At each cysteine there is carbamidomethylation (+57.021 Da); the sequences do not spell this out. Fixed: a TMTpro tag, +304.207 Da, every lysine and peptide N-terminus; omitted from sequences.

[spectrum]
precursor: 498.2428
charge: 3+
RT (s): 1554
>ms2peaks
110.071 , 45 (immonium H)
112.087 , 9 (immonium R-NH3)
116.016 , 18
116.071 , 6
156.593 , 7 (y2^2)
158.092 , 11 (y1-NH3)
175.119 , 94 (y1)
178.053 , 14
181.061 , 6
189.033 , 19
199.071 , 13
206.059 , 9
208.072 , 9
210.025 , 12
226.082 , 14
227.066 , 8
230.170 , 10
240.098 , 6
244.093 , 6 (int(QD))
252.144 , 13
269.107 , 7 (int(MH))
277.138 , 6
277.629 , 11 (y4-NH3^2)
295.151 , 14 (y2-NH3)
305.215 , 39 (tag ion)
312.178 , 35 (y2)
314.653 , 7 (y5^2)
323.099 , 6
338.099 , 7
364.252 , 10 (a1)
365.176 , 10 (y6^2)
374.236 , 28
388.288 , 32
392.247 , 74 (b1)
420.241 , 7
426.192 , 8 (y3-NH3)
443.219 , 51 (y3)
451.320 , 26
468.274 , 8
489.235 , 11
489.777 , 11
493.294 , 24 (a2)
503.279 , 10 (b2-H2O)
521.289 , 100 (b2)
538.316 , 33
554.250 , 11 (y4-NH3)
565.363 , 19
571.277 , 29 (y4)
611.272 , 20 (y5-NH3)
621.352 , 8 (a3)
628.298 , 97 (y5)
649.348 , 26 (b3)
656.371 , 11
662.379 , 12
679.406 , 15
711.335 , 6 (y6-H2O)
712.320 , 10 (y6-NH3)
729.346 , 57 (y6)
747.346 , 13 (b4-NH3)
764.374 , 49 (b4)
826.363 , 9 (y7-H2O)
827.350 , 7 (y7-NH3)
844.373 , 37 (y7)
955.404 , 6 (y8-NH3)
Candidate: SEQDTGQMHR - secure, 99%
Modifications: only the fixed ones
Formula: C53[13C]7H98N18[15N]2O22S
Theoretical neutral mass: 1491.7061 Da
Matched intensity: 71%
Cleavages seen: 9 of 9
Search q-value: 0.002
Observed mass: 1491.707 Da
Termini: one end was not made by the enzyme
Stretches of unproven order: none

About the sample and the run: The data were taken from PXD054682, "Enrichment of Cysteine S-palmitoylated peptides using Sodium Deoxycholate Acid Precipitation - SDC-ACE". The study covers Acyrthosiphon pisum and Mus musculus. The study introduces SDC-ACE, an enrichment method for S-palmitoylated peptides based on their co-precipitation with sodium deoxycholate under acidic conditions. It is applied to mouse brain, to six mouse tissues compared by TMTpro labelling, and to brains of diabetic db/db mice versus wild type. Digestion protease: trypsin. The experiment used HCD for fragmentation.